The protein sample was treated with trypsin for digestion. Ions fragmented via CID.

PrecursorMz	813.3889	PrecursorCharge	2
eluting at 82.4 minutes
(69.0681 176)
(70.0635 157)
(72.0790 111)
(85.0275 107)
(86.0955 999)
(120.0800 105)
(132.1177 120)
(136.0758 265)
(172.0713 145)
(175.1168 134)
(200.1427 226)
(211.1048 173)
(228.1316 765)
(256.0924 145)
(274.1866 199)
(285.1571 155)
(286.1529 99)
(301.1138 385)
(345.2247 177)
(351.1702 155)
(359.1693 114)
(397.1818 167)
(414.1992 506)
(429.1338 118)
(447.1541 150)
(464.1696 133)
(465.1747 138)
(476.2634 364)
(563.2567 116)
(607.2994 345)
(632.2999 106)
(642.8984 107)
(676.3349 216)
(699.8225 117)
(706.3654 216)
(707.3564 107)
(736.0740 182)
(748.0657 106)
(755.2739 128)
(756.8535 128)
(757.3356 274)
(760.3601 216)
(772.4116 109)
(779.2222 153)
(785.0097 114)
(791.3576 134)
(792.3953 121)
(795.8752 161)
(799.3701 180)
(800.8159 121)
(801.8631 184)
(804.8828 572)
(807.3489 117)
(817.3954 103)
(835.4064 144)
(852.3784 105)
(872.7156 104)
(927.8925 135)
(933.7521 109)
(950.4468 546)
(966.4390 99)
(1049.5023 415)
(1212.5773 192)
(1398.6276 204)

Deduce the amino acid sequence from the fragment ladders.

The precursor has m/z 813.3889 and charge 2+, which gives a neutral mass of 1624.763 Da.

y ladder, read from the C-terminal end, beginning with water plus a proton (19.018):
y1 175.1168: +156.0990 = R
y2 274.1866: +99.0698 = V
y3 345.2247: +71.0381 = A
y4 476.2634: +131.0387 = M
y5 607.2994: +131.0360 = M
y6 706.3654: +99.0660 = V
y7 835.4064: +129.0410 = E
y8 950.4468: +115.0404 = D
y9 1049.5023: +99.0555 = V
y10 1212.5773: +163.0750 = Y
y12 1398.6276: +186.0503 = tentatively A + D, or E + G, order unknown
Gap between the last y ion and the whole peptide (MH+): 227.14 = tentatively A + R, or L/I + N, or Q + V, order unknown

b ladder as read from the N-terminus, with a proton (1.007) as the base:
b2 228.1316: +227.1243 = tentatively A + R, or L/I + N, or Q + V, order unknown
b3 285.1571: +57.0255 = G
b4 414.1992: +129.0421 = E
b6 676.3349: +262.1357 = tentatively V + Y, order unknown
b7 791.3576: +115.0227 = D

Result: [227.1243]GEYVDEVMMAVR, incomplete where a mass is shown.

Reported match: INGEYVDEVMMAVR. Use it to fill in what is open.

The gap of 227.1243 is IN, calculated 227.127.
The peptide's calculated mass is 1624.759 Da.

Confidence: 99%
What each peak is:
immonium V	72.0790
immonium L/I	86.0955
immonium Y	136.0758
internal NG	172.0713
y1+	175.1168
a2+	200.1427
b2-NH3+	211.1048
b2+	228.1316
y2+	274.1866
b3+	285.1571
internal NGE	301.1138
y3+	345.2247
b4+	414.1992
y4+	476.2634
y5+	607.2994
b6+	676.3349
y12++	699.8225
y6+	706.3654
y13++	756.8535
b7+	791.3576
prec-NH3++	804.8828
y7-H2O+	817.3954
y7+	835.4064
y8+	950.4468
y9+	1049.5023
y10+	1212.5773
y12+	1398.6276